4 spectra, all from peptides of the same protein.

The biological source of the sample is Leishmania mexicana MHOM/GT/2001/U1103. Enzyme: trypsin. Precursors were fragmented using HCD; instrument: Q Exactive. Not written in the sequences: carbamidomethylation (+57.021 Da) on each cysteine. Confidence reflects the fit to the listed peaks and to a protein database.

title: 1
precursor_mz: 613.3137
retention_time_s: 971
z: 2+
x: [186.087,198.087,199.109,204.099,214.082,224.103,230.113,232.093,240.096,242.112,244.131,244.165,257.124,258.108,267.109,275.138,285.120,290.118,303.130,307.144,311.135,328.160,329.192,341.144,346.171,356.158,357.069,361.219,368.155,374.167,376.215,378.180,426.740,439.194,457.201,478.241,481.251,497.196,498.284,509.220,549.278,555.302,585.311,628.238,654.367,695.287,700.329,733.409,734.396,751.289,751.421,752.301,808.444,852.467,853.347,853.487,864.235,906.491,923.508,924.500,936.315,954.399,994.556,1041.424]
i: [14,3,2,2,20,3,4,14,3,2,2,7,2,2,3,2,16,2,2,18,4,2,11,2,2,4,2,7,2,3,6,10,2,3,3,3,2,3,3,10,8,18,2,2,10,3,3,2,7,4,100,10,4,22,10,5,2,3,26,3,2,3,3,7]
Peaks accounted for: 361.219 -> y3 +SVR | 498.284 -> y4 +H | 555.302 -> y5 +G | 654.367 -> y6 +V | 751.421 -> y7 +P | 376.215 -> y7^2 | 852.467 -> y8 +T | 426.740 -> y8^2 | 923.508 -> y9 +A | 232.093 -> b3 +SGS | 303.130 -> b4 +A | 374.167 -> b5 +A | 481.251 -> y4-NH3 | 733.409 -> y7-H2O | 734.396 -> y7-NH3 | 214.082 -> b3-H2O | 285.120 -> b4-H2O | 356.158 -> b5-H2O | 457.201 -> b6-H2O | 204.099 -> a3 | 346.171 -> a5 | 199.109 -> internal-TP | 230.113 -> internal-SAA | 244.131 -> internal-AAT | 478.241 -> internal-PVGHS
Likeliest peptide: SGSAATPVGHSVR (fairly high, 90%)

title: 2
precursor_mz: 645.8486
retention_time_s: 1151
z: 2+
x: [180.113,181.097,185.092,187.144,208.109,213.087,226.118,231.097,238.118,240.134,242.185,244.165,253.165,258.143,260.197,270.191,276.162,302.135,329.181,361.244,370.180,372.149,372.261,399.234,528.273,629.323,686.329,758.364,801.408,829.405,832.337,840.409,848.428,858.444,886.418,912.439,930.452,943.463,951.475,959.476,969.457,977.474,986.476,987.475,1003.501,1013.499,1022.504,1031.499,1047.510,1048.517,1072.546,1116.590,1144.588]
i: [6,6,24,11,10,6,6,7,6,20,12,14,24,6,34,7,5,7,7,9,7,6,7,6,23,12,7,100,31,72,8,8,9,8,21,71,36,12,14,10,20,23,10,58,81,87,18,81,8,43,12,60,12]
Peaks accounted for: 260.197 -> y2 +IK | 361.244 -> y3 +T | 270.191 -> b2 +LR | 399.234 -> b3 +E | 528.273 -> b4 +E | 629.323 -> b5 +T | 758.364 -> b6 +E | 829.405 -> b7 +A | 930.452 -> b8 +T | 1031.499 -> b9 +T | 1144.588 -> b10 +I | 242.185 -> y2-H2O | 1003.501 -> y9-H2O | 253.165 -> b2-NH3 | 912.439 -> b8-H2O | 1013.499 -> b9-H2O | 801.408 -> a7 | 1116.590 -> a10 | 213.087 -> internal-ET-H2O | 231.097 -> internal-ET | 302.135 -> internal-TEA
Likeliest peptide: LREETEATTIK (high, 99%)

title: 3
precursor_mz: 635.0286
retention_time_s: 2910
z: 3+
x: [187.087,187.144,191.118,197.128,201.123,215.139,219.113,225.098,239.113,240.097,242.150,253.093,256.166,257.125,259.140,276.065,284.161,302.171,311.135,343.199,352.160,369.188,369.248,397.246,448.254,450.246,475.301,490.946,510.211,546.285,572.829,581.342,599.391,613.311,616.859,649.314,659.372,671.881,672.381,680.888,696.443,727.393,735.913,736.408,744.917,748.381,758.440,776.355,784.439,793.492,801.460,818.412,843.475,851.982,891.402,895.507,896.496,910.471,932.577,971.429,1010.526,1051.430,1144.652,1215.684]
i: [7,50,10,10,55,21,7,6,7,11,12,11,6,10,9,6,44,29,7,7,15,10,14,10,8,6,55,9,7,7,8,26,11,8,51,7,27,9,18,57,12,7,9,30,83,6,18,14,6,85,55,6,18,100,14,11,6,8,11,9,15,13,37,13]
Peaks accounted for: 599.391 -> y5 | 696.443 -> y6 +P | 793.492 -> y7 +P | 397.246 -> y7^2 | 475.301 -> y8^2 +R | 581.342 -> y10^2 +PD | 616.859 -> y11^2 +A | 680.888 -> y12^2 +Q | 744.917 -> y13^2 +Q | 801.460 -> y14^2 +L | 851.982 -> y15^2 +T | 201.123 -> b2 +SL | 302.171 -> b3 +T | 259.140 -> y2-NH3 | 1144.652 -> y10-NH3 | 572.829 -> y10-NH3^2 | 1215.684 -> y11-NH3 | 671.881 -> y12-H2O^2 | 672.381 -> y12-NH3^2 | 735.913 -> y13-H2O^2 | 736.408 -> y13-NH3^2 | 843.475 -> y15-NH3^2 | 284.161 -> b3-H2O | 187.144 -> internal-LT-CO | 197.128 -> internal-LT-H2O | 215.139 -> internal-LT | 242.150 -> internal-LQ | 257.125 -> internal-QQ | 343.199 -> internal-TLQ | 369.188 -> internal-PDR
Likeliest peptide: SLTLQQAPDRPPPILTR (high, 99%)

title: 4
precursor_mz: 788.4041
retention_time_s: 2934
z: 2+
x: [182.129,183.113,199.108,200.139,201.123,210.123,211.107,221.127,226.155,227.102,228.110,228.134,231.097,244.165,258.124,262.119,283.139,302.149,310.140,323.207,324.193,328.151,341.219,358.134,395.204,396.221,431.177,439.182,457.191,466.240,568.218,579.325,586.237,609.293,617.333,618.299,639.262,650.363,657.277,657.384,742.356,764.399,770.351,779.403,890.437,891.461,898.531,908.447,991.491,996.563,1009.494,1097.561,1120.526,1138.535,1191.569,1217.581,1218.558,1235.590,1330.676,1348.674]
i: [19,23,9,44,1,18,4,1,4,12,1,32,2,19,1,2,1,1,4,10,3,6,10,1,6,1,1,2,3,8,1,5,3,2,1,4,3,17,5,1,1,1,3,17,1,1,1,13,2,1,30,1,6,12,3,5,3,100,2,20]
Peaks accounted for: 395.204 -> y3 +GYR | 466.240 -> y4 +A | 579.325 -> y5 +L | 650.363 -> y6 +A | 779.403 -> y7 +E | 908.447 -> y8 +E | 1009.494 -> y9 +T | 1138.535 -> y10 +E | 1235.590 -> y11 +P | 618.299 -> y11^2 | 1348.674 -> y12 +L | 228.134 -> b2 +QV | 341.219 -> b3 +L | 890.437 -> y8-H2O | 991.491 -> y9-H2O | 1120.526 -> y10-H2O | 1217.581 -> y11-H2O | 1218.558 -> y11-NH3 | 609.293 -> y11-H2O^2 | 210.123 -> b2-H2O | 211.107 -> b2-NH3 | 323.207 -> b3-H2O | 324.193 -> b3-NH3 | 200.139 -> a2 | 199.108 -> internal-PE-CO | 227.102 -> internal-PE | 231.097 -> internal-ET | 310.140 -> internal-PET-H2O | 328.151 -> internal-PET | 431.177 -> internal-TEEA | 457.191 -> internal-PETE | 586.237 -> internal-PETEE | 657.277 -> internal-PETEEA
Likeliest peptide: QVLPETEEALAGYR (high, 99%)

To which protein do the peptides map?
Uncharacterized protein (LMXM_08_29_1980, E9ALM6).